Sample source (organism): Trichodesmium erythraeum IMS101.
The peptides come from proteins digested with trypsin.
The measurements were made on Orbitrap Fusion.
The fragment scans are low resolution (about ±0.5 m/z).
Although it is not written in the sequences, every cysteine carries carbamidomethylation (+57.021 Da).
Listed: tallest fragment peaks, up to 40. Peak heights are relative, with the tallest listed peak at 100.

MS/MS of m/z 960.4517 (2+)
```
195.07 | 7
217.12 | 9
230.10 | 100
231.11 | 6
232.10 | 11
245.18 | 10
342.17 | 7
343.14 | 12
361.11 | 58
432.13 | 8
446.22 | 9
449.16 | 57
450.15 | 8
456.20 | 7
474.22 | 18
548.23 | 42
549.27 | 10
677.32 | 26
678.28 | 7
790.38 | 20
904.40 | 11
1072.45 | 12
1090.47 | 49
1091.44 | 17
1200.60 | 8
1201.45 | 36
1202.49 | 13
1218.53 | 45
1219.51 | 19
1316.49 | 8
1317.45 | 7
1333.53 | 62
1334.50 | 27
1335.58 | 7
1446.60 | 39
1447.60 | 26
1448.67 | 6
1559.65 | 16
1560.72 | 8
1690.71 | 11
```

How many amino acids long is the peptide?
Residue count: 17.

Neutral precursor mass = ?
It is 1918.889 Da, since (m/z − 1.00728) × 2 gives that value.

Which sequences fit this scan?
1. TQMLLDQEGNLEVGCGR: 0.99

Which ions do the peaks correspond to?
230.10 b2 | 232.10 y2 | 343.14 b3-H2O | 361.11 b3 | 432.13 y4-NH3 | 446.22 a4 | 449.16 y4 | 450.15 y4 isotope | 456.20 b4-H2O | 474.22 b4 | 548.23 y5 | 549.27 y5 isotope | 677.32 y6 | 678.28 y6 isotope | 790.38 y7 | 904.40 y8 | 1072.45 y10-H2O | 1090.47 y10 | 1091.44 y10 isotope | 1200.60 y11-H2O | 1201.45 y11-NH3 | 1202.49 y11-NH3 isotope | 1218.53 y11 | 1219.51 y11 isotope | 1316.49 y12-NH3 | 1317.45 y12-NH3 isotope | 1333.53 y12 | 1334.50 y12 isotope | 1446.60 y13 | 1447.60 y13 isotope | 1559.65 y14 | 1560.72 y14 isotope | 1690.71 y15

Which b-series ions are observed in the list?
b2, b3 and b4.